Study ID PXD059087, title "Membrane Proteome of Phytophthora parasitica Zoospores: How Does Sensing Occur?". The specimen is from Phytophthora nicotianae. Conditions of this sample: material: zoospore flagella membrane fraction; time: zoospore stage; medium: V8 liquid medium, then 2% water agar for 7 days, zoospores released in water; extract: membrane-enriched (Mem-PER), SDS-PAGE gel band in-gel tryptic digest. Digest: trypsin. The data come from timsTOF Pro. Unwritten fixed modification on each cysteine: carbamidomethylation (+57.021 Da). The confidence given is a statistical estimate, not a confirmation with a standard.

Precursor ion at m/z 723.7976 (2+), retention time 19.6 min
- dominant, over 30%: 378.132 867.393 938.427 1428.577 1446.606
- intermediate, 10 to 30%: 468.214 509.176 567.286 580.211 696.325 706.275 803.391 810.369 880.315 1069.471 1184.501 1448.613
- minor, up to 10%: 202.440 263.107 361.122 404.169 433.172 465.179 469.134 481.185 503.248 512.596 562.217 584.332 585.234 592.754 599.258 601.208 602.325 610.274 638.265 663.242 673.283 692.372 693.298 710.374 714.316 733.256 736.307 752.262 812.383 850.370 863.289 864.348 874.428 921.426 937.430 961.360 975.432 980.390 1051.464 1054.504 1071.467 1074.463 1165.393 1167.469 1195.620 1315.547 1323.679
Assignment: DFDMAGNEVSM(+15.99)SK (very high)
Chemical formula: C58H91N15O24S2 | Intensity explained: 70% | Bonds covered: 8 of 12 | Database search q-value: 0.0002 | Measured neutral mass: 1445.581 Da | Stretches of unproven order: D1-F2, S10-K13
Peak annotations: 263.107 b2, 378.132 b3, 468.214 y4, 509.176 b4, 567.286 y5, 580.211 b5, 592.754 y11 2+, 696.325 y6, 733.256 b7-H2O, 803.391 y8-CH4SO, 810.369 y7, 850.370 y8-NH3, 863.289 b8-NH3, 867.393 y8, 874.428 y9-CH4SO, 880.315 b8, 938.427 y9, 1051.464 y10-H2O, 1069.471 y10, 1167.469 y11-NH3, 1184.501 y11, 1446.606 prec